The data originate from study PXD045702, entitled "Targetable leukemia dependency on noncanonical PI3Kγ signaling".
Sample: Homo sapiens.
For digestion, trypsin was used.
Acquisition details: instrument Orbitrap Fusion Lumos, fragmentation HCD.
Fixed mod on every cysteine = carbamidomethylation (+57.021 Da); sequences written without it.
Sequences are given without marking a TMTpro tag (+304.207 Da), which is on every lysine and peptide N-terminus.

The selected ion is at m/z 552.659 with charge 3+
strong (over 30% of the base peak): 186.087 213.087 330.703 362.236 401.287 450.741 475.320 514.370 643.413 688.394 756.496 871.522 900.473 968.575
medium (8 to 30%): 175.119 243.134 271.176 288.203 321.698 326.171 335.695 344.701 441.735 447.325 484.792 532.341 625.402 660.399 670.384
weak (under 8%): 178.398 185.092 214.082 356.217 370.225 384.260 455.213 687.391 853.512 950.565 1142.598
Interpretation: GLGS(-18.01)SPDLELLLR (45%); alternatively GLGSS(-18.01)PDLELLLR (45%)
The fragments leave the site open.
Protein's organism: Homo sapiens
Measured neutral mass: 1654.955 Da
Annotation for the first candidate: 688.394 is b5; 643.413 is y5; 871.522 is y7; 756.496 is y6; 968.575 is y8; 514.370 is y4; 900.473 is b7; 475.320 is b2; 213.087 is internal PD; 362.236 is b1; 401.287 is y3; 660.399 is a5; 670.384 is b5-H2O; 175.119 is y1; 288.203 is y2; 447.325 is a2; 484.792 is y8++; 532.341 is b3; 243.134 is internal LE; 326.171 is internal PDL; 625.402 is y5-H2O; 271.176 is y2-NH3; 950.565 is y8-H2O; 455.213 is internal PDLE; 185.092 is internal SP; 1142.598 is b9; 853.512 is y7-H2O; 384.260 is y3-NH3; 214.082 is internal GS(-18.01)S; 356.217 is internal LEL